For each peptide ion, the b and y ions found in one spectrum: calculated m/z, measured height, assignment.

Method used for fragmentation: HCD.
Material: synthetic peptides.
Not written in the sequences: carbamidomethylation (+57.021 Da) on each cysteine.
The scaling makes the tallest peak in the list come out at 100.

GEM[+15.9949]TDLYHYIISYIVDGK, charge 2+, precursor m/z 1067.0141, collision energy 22
> 204.134 100 y2
> 319.161 49 y3
> 334.107 8 b3
> 418.230 44 y4
> 531.314 19 y5
> 550.181 25 b5
> 663.265 18 b6
> 694.377 9 y6
> 781.409 53 y7
> 792.427 10 y13^2
> 826.329 25 b7
> 849.940 8 y14^2
> 858.403 12 b14^2
> 894.493 28 y8
> 963.388 37 b8
> 965.451 29 b16^2
> 973.982 32 y16^2
> 993.961 8 b17^2
> 1007.577 38 y9
> 1038.503 12 y17^2
> 1126.451 34 b9
> 1170.641 42 y10
> 1239.535 24 b10
> 1307.699 63 y11
> 1352.619 40 b11
> 1439.651 15 b12
> 1470.763 35 y12
> 1583.847 19 y13
> 1602.714 7 b13
> 1715.799 22 b14
> 1814.867 19 b15
> 1929.894 28 b16

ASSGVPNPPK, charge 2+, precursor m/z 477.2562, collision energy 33
> 147.113 6 y1
> 159.076 14 b2
> 244.166 10 y2
> 276.661 9 y5^2
> 303.130 5 b4
> 326.195 2 y6^2
> 341.218 100 y3
> 402.198 2 b5
> 455.261 5 y4
> 552.314 98 y5
> 651.382 6 y6
> 708.404 18 y7
> 795.436 26 y8
> 882.468 4 y9

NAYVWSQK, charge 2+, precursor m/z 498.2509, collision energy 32
> 147.113 13 y1
> 186.087 49 b2
> 275.171 14 y2
> 324.179 3 y5^2
> 349.151 43 b3
> 362.203 56 y3
> 448.219 3 b4
> 548.283 100 y4
> 634.298 1 b5
> 647.351 81 y5
> 810.414 92 y6
> 881.452 13 y7

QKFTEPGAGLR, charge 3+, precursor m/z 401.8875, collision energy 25
> 175.119 5 y1
> 208.634 2 y4^2
> 285.672 100 y6^2
> 288.203 2 y2
> 317.663 2 b5^2
> 345.224 23 y3
> 404.229 2 b3
> 416.262 20 y4
> 473.283 58 y5
> 505.277 2 b4
> 538.298 1 y10^2
> 570.336 56 y6
> 634.320 7 b5
> 699.378 1 y7

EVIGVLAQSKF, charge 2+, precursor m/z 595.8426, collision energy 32
> 166.086 12 y1
> 229.118 100 b2
> 294.181 22 y2
> 342.202 8 b3
> 347.200 2 y6^2
> 381.213 85 y3
> 396.734 2 y7^2
> 399.224 21 b4
> 481.787 4 y9^2
> 498.292 7 b5
> 509.272 20 y4
> 580.309 45 y5
> 611.376 2 b6
> 682.413 1 b7
> 693.393 50 y6
> 792.461 12 y7
> 849.483 65 y8
> 962.567 33 y9